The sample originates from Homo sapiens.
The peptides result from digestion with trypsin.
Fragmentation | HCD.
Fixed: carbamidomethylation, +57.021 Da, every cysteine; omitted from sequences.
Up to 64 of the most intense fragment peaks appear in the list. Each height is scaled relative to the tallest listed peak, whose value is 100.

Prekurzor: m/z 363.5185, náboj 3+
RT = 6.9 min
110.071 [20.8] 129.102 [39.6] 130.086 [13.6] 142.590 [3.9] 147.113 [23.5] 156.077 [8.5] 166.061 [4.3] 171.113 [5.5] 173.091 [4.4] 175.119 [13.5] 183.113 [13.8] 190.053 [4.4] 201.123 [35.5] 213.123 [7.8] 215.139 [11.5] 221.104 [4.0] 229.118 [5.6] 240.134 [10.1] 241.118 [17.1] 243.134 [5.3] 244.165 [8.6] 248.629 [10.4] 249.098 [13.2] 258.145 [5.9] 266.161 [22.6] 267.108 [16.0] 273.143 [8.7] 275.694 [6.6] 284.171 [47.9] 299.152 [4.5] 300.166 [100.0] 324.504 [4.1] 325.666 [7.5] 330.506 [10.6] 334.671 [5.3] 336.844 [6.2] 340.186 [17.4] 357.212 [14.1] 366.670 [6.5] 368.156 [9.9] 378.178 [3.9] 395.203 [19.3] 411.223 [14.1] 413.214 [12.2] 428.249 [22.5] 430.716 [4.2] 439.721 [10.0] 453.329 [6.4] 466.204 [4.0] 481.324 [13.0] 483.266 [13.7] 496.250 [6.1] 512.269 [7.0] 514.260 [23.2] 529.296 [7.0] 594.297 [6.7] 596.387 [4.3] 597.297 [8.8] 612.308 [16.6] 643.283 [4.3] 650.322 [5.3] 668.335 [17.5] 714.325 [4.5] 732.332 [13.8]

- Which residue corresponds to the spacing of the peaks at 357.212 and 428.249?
  Peak-to-peak difference 71.037; matches alanine (A), residue mass 71.037.

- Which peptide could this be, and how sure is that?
  KEVAM(ox)TEHK, secure, 99%

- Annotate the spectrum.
  110.071 (immonium H) | 129.102 (y1-H2O) | 130.086 (y1-NH3) | 142.590 (y2²⁺) | 147.113 (y1) | 240.134 (b2-H2O) | 241.118 (b2-NH3) | 248.629 (y4-H2O²⁺) | 258.145 (b2) | 266.161 (y2-H2O) | 284.171 (y2) | 334.671 (y6-CH4SO²⁺) | 340.186 (b3-NH3) | 357.212 (b3) | 366.670 (y6²⁺) | 368.156 (int TEH) | 395.203 (y3-H2O) | 411.223 (b4-NH3) | 413.214 (y3) | 428.249 (b4) | 496.250 (y4-H2O) | 514.260 (y4) | 597.297 (y5-CH4SO) | 643.283 (y5-H2O) | 668.335 (y6-CH4SO) | 714.325 (y6-H2O) | 732.332 (y6)

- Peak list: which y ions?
  y1, y2, y3, y4 and y6.